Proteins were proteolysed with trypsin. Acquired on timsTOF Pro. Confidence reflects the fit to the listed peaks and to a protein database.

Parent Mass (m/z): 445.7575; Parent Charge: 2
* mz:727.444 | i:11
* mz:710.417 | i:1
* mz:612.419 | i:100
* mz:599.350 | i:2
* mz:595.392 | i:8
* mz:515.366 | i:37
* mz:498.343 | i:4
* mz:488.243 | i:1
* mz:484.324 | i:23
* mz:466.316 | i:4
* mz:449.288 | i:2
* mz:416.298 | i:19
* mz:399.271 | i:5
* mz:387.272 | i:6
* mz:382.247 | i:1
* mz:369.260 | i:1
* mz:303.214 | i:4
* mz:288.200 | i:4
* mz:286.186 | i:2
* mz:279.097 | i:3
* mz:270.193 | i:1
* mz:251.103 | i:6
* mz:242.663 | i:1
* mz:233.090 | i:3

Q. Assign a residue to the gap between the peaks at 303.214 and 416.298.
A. Observed difference: 113.084. Matching residue: leucine or isoleucine (L/I). Residue mass: 113.084.

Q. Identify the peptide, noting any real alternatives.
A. YDPVIRK, probability 99%

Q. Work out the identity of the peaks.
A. a2 (251.103); int IR (270.193); b2 (279.097); y2-NH3 (286.186); y2 (303.214); int VIR (369.260); y3-NH3 (399.271); y3 (416.298); int PVIR (466.316); y4-NH3 (498.343); y4 (515.366); y5-NH3 (595.392); y5 (612.419); y6-NH3 (710.417); y6 (727.444)

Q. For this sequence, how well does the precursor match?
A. The error is -1.9 ppm, given a calculated m/z of 445.7584.

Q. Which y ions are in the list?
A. y2, y3, y4, y5 and y6.

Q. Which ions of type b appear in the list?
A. b2.